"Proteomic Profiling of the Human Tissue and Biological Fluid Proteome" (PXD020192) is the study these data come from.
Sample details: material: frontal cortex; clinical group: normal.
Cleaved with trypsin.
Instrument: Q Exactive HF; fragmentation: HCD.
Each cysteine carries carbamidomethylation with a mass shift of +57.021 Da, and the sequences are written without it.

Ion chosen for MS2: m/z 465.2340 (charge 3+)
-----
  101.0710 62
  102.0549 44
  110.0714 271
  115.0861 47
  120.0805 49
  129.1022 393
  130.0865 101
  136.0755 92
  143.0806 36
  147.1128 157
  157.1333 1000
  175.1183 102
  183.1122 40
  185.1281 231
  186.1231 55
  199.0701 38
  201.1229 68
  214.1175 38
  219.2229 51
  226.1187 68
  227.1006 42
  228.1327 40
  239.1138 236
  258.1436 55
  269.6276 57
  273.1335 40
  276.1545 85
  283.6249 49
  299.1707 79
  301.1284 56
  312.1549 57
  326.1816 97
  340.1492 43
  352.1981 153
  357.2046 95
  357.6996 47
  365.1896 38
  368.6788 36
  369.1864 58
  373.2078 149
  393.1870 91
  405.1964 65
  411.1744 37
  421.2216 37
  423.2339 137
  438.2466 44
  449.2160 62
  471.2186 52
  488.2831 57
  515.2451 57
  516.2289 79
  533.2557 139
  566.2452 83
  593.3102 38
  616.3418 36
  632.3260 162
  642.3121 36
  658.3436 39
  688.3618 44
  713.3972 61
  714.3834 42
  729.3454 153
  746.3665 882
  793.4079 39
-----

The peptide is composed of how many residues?
Peptide length = 12 residues.

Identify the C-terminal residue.
That is lysine (K).

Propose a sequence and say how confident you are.
HYQHVAAVDPEK
Match confidence: 0.99
Close rivals: none

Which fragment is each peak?
147.1128 y1 +K | 276.1545 y2 +E | 373.2078 y3 +P | 658.3436 y6 +AVD | 365.1896 y7(2+) +A | 301.1284 b2 +HY | 566.2452 b4 +QH | 283.6249 b4(2+) | 368.6788 b6(2+) +VA | 129.1022 y1-H2O | 130.0865 y1-NH3 | 258.1436 y2-H2O | 411.1744 b3-H2O | 273.1335 a2 | 101.0710 immonium Q | 102.0549 immonium E | 110.0714 immonium H | 136.0755 immonium Y
Another precursor seems to contribute: AINVQEEK (2+), giving 185.1281 b2 | 299.1707 b3 | 405.1964 y3 | 533.2557 y4 | 632.3260 y5 | 746.3665 y6